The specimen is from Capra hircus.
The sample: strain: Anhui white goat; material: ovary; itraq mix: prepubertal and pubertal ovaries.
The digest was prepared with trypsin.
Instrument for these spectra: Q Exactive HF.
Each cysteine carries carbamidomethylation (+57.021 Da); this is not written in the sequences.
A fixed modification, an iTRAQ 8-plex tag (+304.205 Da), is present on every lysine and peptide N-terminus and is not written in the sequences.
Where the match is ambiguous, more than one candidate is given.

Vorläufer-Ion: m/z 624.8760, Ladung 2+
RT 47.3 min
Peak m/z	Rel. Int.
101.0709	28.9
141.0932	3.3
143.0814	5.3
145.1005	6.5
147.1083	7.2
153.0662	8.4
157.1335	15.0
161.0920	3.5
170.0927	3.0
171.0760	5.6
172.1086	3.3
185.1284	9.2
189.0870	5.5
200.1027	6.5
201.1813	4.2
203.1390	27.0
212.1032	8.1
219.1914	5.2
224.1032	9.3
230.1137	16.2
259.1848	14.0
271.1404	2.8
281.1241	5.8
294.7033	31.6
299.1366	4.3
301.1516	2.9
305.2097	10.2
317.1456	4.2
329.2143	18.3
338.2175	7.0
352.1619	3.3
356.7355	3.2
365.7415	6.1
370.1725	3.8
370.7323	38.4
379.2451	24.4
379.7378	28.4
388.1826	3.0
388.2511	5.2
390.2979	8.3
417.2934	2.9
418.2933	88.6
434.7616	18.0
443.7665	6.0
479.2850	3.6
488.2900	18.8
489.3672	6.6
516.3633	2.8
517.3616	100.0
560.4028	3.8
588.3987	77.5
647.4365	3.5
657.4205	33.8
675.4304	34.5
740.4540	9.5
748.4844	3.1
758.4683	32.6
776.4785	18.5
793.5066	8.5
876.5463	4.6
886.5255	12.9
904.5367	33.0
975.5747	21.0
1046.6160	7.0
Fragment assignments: {"y(2)": 203.1390, "b(1)": 418.2933, "b(2)": 517.3616, "b(3)": 588.3987, "b(4)": 675.4304, "b(5)": 776.4785, "b(6)": 904.5367, "b(7)": 975.5747, "b(8)": 1046.6160, "y(2)-H2O": 185.1284, "b(4)-H2O": 657.4205, "b(5)-H2O": 758.4683, "b(6)-H2O": 886.5255, "a(1)": 390.2979, "a(2)": 489.3672, "a(3)": 560.4028, "a(4)": 647.4365, "a(5)": 748.4844, "a(6)": 876.5463, "int. AA": 143.0814, "int. ST-CO": 161.0920, "int. ST-H2O": 171.0760, "int. QA-CO": 172.1086, "int. ST": 189.0870, "int. QA": 200.1027, "int. TQ-H2O": 212.1032, "int. TQ": 230.1137, "int. QAA": 271.1404, "int. TQA": 301.1516, "int. STQ": 317.1456, "int. ASTQ": 388.1826, "imm Q": 101.0709, "cleaved tag": 305.2097}
Top hit: LVASTQAALA (99%)
Calculated mass: 1247.7392 Da
Share of listed intensity explained: 66%
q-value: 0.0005
Neutral mass: 1247.737 Da